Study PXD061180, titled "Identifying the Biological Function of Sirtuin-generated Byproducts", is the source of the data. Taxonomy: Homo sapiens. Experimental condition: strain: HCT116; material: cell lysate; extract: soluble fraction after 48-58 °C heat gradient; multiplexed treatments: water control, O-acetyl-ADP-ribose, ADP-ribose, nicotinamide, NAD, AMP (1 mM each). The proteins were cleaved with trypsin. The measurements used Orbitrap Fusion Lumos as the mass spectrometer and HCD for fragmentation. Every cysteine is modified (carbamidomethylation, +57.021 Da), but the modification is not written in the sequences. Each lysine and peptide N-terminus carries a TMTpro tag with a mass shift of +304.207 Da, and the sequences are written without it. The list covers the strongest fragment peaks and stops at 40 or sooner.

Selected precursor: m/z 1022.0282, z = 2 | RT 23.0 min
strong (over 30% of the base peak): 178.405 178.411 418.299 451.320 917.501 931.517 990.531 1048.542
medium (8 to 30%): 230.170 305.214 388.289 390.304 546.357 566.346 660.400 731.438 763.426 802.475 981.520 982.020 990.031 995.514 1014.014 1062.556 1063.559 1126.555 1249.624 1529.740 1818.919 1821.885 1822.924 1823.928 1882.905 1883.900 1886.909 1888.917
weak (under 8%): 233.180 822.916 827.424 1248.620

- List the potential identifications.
  LQNAADMPANM(ox)DK (prob. 99%)

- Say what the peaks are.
  b6: 917.501
y1: 451.320
b1: 418.299
y6-CH4SO: 931.517
b7: 1048.542
intact tag: 305.214
b4: 731.438
y6: 995.514
b2: 546.357
y7-CH4SO isotope: 1063.559
b3: 660.400
y7-CH4SO: 1062.556
b5: 802.475
parent-CH4SO++: 990.031
y7: 1126.555
a1: 390.304
y2: 566.346
y9-CH4SO isotope: 1249.624
y4-CH4SO: 763.426
y9-CH4SO: 1248.620
y4: 827.424

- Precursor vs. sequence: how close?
  The m/z should be 1022.0284 in theory, so the error is -0.2 ppm.

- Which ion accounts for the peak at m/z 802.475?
  The peak at m/z 802.475 is assigned to b5, which represents the first 5 residues (LQNAA), charge 1+.

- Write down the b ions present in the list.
  b1, b2, b3, b4, b5, b6 and b7.

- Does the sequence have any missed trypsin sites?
  No site was missed.